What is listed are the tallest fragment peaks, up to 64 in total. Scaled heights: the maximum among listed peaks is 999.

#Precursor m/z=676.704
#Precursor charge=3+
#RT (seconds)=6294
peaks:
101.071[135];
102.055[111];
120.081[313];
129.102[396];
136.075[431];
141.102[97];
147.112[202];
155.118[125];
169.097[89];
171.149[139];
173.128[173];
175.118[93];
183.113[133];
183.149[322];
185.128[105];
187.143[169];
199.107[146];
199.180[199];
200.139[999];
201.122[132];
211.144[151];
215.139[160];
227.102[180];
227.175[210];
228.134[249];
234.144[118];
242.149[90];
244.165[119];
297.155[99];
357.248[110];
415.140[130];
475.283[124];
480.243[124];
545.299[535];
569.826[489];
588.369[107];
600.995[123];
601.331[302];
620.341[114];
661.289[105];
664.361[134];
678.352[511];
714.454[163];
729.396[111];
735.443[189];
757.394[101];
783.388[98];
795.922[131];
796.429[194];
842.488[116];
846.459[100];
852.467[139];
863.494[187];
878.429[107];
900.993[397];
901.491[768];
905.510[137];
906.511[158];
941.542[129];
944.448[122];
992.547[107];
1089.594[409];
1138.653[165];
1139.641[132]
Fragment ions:
147.112  y1
480.243  y4
664.361  y6
905.510  y9
795.922  y15++
852.467  y16++
900.993  y17++
600.995  y17+++
228.134  b2
129.102  y1-H2O
200.139  a2
242.149  int(LGA)
102.055  Imm-E
120.081  Imm-F
796.429  y15++ 13C
901.491  y17++ 13C
906.511  y9 13C
Best match: NIPIEDAKELGAIALFGEK, 0.90
Theoretical neutral mass: 2027.0939 Da
Intensity explained: 36%
Bond coverage: 7 of 18
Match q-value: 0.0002
Neutral mass: 2027.090 Da
Residues the ladder does not order: N1-I2, E5-L10, G11-I13, A14-L15, F16-E18
Probable co-eluting peptide: VVKDLNGLTPEQFLAAVSK [z=3] - y2 234.144, y5 475.283, y6 588.369, y7 735.443, y8 863.494, y10 1089.594

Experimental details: Digestion was done with trypsin. Instrument: Orbitrap Exploris 480; fragmentation: HCD.